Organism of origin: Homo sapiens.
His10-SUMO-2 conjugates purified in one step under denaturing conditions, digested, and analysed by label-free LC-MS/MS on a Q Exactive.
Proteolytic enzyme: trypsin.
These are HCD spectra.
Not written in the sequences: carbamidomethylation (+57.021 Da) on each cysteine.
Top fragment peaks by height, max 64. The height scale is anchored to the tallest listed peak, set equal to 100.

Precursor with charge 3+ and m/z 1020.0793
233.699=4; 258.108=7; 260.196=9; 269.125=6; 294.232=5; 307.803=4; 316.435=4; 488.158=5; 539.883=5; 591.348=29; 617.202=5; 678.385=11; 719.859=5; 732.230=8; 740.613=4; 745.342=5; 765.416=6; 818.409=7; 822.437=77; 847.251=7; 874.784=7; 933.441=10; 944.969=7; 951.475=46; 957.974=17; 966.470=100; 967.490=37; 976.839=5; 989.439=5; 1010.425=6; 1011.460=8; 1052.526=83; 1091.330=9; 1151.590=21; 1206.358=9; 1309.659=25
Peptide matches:
1. GEADDEDDDEDGQDNQGTVTEGSSPAYLK isolated at M+1 - good, 90%
Molecular formula: C121H181N33O60
Cleavages seen: 16 of 28
Protein match: Protein polybromo-1 (PBRM1, Q86U86)
Precursor neutral mass: 3057.216 Da (M+1 peak)
Annotated peaks:
260.196 → y2
591.348 → y5
678.385 → y6
765.416 → y7
822.437 → y8
951.475 → y9
1052.526 → y10
1151.590 → y11
1309.659 → y13
258.108 → b3
488.158 → b5
617.202 → b6
732.230 → b7
847.251 → b8
1091.330 → b10
1206.358 → b11